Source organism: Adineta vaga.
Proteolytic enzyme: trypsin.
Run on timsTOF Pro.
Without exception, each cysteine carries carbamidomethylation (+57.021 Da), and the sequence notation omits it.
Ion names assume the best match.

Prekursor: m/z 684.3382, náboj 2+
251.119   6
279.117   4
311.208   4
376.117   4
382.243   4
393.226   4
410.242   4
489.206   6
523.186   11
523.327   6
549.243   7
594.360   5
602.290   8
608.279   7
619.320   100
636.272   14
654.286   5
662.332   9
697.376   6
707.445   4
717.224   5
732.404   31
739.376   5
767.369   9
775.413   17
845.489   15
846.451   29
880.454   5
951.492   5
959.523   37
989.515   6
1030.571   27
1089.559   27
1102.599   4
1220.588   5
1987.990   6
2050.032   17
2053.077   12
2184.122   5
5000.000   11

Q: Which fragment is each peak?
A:
393.226 y3
619.320 y5
732.404 y6
845.489 y7
1089.559 y9
279.117 b2
523.186 b4
636.272 b5
602.290 y5-NH3
251.119 a2
608.279 a5
376.117 int. MED
489.206 int. MEDL

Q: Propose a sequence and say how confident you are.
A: FMEDLIPEAFR (0.99)
Another precursor seems to contribute: NSHDSLLLALDEILKDEK/3 at m/z 685.03, with b6 654.286, b7 767.369, b8 880.454, b9 951.492, y8 989.515, y9 1102.599